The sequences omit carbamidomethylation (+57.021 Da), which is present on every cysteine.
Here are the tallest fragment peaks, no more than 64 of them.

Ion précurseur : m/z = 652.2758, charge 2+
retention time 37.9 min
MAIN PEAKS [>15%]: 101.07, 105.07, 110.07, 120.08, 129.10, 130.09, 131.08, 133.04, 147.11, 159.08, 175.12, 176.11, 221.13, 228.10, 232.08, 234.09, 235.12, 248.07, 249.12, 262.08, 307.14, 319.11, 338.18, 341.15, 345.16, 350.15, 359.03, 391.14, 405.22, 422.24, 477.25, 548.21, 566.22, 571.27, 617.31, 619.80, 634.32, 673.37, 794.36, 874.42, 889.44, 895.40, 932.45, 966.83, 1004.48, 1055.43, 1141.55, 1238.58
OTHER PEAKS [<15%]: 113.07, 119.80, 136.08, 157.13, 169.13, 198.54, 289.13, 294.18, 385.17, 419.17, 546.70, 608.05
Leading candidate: FTCTCPDQFK
Match confidence: almost certain, 99%
Modified residues: only the fixed ones
Molecular formula: C56H82N14O18S2
Precursor mass error: -0.2 ppm
Protein match: Factor VII-activating protease (HABP2, A0A6J2D0T0)
Protein positions: 172-181
Organism: Zalophus californianus
Fragment assignments: {"Imm-Q": 101.07, "Imm-F": 120.08, "y1-18": 129.10, "y1-17": 130.09, "Imm-C(cam)": 133.04, "y1": 147.11, "a2": 221.13, "b2": 249.12, "y2": 294.18, "internal PDQ": 341.15, "b3-18": 391.14, "y3-17": 405.22, "y3": 422.24, "y5": 634.32, "y6": 794.36, "y7": 895.40, "y8": 1055.43}

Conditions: The sample comes from Zalophus californianus. Experimental condition: material: plasma, undepleted. Protease for the digest: trypsin. The peptides were measured on Orbitrap Fusion Lumos.